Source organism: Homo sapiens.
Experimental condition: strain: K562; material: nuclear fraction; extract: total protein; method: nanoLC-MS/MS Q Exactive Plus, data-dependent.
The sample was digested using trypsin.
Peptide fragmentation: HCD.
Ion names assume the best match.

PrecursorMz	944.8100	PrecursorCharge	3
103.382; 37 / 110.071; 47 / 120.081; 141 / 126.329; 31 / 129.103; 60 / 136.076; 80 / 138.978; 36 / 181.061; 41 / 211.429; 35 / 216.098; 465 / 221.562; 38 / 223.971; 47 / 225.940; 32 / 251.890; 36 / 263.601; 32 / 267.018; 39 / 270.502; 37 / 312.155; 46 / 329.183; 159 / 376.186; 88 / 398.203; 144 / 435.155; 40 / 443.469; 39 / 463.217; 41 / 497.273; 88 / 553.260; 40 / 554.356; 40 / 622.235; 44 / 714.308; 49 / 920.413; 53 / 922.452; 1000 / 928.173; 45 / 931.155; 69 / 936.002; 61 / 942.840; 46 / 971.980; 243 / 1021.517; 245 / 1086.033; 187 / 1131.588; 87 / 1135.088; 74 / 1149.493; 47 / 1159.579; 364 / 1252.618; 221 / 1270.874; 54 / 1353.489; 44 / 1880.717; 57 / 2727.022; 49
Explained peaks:
1131.588,y10
922.452,y17++
971.980,y18++ +V
1021.517,y19++ +V
1086.033,y20++ +E
1159.579,y21++ +F
1252.618,y23++ +SV
216.098,b2 +SQ
329.183,b3 +L
312.155,b3-NH3
398.203,b4-H2O
497.273,b5-H2O
376.186,int VFE
463.217,int SVFE
110.071,imm(H)
120.081,imm(F)
136.076,imm(Y)
Plausible peptides:
1. SQLSVFEVVPGTDQVDHAAAVKEYSR (0.90)
Modifications: none
Share of listed intensity explained: 73%
Source protein: Germinal-center associated nuclear protein (MCM3AP, O60318)
Organism: Homo sapiens
Order not fixed by the main ion series: S1-Q2, S4-V5, P10-D16, H17-R26